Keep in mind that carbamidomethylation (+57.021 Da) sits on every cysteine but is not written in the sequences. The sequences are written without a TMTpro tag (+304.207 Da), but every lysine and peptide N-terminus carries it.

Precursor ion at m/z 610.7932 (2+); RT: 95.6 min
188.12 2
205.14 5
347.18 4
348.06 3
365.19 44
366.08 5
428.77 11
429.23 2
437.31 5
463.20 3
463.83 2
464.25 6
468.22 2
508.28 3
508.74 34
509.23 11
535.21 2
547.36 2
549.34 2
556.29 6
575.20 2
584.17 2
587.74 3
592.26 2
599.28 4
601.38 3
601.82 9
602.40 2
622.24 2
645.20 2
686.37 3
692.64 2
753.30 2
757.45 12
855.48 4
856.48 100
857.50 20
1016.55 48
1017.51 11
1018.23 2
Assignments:
ion	m/z
y1	205.14
y2	365.19
y3	464.25
y5	622.24
b2	599.28
b3	686.37
b4	757.45
b5	856.48
b6	1016.55
y2-H2O	347.18
parent-H2O(2+)	601.82
y2 isotope	366.08
b5 isotope	857.50
b6 isotope	1017.51
Matches:
1) YMSAVCW	very high
Modifications: only the fixed ones | Monoisotopic mass: 1219.5690 Da | Intensity explained: 71% | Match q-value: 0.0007 | Precursor neutral mass: 1219.572 Da | Cleavage: one end was not made by the enzyme

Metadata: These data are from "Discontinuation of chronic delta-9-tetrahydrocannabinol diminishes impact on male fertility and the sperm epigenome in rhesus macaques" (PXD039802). The sample was obtained from Macaca mulatta. Recorded for this sample: run type: fraction series; material: seminal fluid; mixed conditions: pre-THC, moderate THC, heavy THC and post-discontinuation samples plus pooled reference. Digestion was done with trypsin. Acquisition was done on Orbitrap Fusion. Fragment m/z values are accurate only to about 0.5.